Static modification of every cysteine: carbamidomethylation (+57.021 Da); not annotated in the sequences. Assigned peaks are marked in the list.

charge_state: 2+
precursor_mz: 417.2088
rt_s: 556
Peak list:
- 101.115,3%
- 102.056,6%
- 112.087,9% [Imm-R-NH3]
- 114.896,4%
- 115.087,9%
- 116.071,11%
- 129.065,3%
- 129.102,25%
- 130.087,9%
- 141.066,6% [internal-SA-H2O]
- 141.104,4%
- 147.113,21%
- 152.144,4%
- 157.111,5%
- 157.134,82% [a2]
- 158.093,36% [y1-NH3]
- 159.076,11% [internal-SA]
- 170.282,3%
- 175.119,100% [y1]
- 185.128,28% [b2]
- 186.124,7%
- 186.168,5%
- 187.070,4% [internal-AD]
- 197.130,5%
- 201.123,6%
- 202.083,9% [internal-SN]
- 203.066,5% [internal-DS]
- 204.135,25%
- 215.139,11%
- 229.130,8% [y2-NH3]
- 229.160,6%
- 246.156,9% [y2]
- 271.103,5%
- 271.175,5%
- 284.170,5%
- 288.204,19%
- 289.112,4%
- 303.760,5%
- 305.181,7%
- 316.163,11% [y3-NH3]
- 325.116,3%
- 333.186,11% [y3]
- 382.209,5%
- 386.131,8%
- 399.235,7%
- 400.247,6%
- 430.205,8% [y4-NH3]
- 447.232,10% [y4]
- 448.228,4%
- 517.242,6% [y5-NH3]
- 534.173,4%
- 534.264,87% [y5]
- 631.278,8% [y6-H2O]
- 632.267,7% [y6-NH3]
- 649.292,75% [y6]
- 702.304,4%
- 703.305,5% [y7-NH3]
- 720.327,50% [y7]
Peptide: LADSNSAR (99%)
Mods: none | Calculated mass: 832.4039 Da | Share of listed intensity explained: 69% | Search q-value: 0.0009 | From protein: Apolipophorins (apolpp, Q9V496) | Taxon: Drosophila melanogaster | Neutral mass: 832.403 Da

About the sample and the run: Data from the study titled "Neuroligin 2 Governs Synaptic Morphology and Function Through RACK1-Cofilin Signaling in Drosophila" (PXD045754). The sample analysed here came from Drosophila melanogaster. Sample conditions: extract: affinity pull-down. The digest was prepared with trypsin. Run on Q Exactive, fragmented with HCD.